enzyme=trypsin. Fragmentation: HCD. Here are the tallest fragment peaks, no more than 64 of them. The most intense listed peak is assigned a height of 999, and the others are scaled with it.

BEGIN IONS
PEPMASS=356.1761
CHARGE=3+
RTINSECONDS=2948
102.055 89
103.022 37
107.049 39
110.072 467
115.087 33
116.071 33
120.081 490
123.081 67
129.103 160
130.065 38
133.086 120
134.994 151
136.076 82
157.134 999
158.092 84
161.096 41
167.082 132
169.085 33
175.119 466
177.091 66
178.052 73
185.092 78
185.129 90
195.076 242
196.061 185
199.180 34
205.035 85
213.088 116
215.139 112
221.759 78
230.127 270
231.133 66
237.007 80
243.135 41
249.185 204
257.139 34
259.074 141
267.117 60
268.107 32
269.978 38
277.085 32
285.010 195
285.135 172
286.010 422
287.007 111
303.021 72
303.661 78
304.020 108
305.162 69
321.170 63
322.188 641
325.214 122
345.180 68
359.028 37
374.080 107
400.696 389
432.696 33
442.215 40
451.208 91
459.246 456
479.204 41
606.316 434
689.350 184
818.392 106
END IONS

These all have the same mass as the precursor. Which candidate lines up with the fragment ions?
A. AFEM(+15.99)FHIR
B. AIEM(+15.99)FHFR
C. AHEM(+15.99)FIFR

Which one? B, AIEM(+15.99)FHFR. b and y ions matched in the spectrum: 1 for A, 7 for B and 2 for C.

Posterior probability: 99%
Fragment annotation:
| m/z | ion |
|---|---|
| 175.119 | y1 |
| 322.188 | y2 |
| 459.246 | y3 |
| 230.127 | y3 2+ |
| 606.316 | y4 |
| 303.661 | y4 2+ |
| 185.129 | b2 |
| 158.092 | y1-NH3 |
| 305.162 | y2-NH3 |
| 689.350 | y5-CH4SO |
| 818.392 | y6-CH4SO |
| 432.696 | y6-H2O 2+ |
| 157.134 | a2 |
| 215.139 | internal-IE-CO |
| 243.135 | internal-IE |
| 257.139 | internal-FH-CO |
| 259.074 | internal-EM(+15.99)-H2O |
| 277.085 | internal-EM(+15.99) |
| 285.135 | internal-FH |
| 102.055 | E immonium |
| 110.072 | H immonium |
| 120.081 | F immonium |